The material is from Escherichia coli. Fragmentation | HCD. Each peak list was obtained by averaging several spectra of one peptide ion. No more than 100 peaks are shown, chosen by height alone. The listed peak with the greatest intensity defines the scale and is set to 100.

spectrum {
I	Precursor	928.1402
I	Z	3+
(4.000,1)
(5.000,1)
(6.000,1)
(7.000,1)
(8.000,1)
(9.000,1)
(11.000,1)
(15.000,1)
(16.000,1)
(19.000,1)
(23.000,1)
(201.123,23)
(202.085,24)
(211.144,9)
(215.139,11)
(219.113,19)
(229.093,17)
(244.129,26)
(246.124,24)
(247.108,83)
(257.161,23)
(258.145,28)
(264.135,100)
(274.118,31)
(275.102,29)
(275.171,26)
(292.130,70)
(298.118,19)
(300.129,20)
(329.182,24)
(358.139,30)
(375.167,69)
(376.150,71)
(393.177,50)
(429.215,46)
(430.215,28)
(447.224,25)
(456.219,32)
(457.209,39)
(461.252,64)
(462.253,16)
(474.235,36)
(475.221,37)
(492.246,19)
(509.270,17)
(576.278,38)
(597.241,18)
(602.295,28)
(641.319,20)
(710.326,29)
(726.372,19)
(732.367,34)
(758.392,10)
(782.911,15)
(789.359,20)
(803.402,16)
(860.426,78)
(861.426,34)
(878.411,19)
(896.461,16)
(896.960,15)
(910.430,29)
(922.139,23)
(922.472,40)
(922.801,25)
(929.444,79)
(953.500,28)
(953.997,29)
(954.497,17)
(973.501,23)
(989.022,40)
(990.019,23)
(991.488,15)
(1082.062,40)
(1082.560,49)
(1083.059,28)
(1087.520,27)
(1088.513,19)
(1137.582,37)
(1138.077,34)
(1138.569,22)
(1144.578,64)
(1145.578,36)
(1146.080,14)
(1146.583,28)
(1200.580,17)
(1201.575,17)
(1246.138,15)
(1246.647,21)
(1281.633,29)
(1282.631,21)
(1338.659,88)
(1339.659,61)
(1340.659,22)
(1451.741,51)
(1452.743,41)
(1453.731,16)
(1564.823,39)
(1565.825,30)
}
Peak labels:
275.171,y2
461.252,y3
576.278,y4
732.367,y6
803.402,y7
860.426,y8
973.501,y9
1144.578,y11
1281.633,y12
641.319,y12(2+)
1338.659,y13
1451.741,y14
726.372,y14(2+)
1564.823,y15
782.911,y15(2+)
953.500,y18(2+)
989.022,y19(2+)
1082.062,y20(2+)
1246.138,y23(2+)
292.130,b2
393.177,b3
492.246,b4
257.161,y2-18
258.145,y2-17
1137.582,y21-17(2+)
274.118,b2-18
275.102,b2-17
375.167,b3-18
376.150,b3-17
474.235,b4-18
475.221,b4-17
602.295,b5-18
789.359,b6-17
1200.580,b10-18
264.135,a2
922.139,prec-18(3+)
201.123,internal TV
229.093,internal NN
300.129,internal ANN
329.182,internal TVQ
462.253,y3 M+1
861.426,y8 M+1
922.472,prec-18(3+) M+1
922.801,prec-18(3+) M+2
953.997,y18(2+) M+1
954.497,y18(2+) M+2
1082.560,y20(2+) M+1
1083.059,y20(2+) M+2
1138.077,y21-17(2+) M+1
1138.569,y21-17(2+) M+2
1145.578,y11 M+1
1146.583,y11 M+2
1201.575,b10-18 M+1
1246.647,y23(2+) M+1
1282.631,y12 M+1
1339.659,y13 M+1
1340.659,y13 M+2
1452.743,y14 M+1
1453.731,y14 M+2
1565.825,y15 M+1
Candidate peptides:
* QYTVQWANNIIIGHGNIGAGVDWQK	99%
PTMs: none
Molecular formula: C126H188N36O36
Theoretical neutral mass: 2781.3987 Da
Stretches of unproven order: Q1-Y2, N8-I10, G15-N16, G20-V21, Q24-K25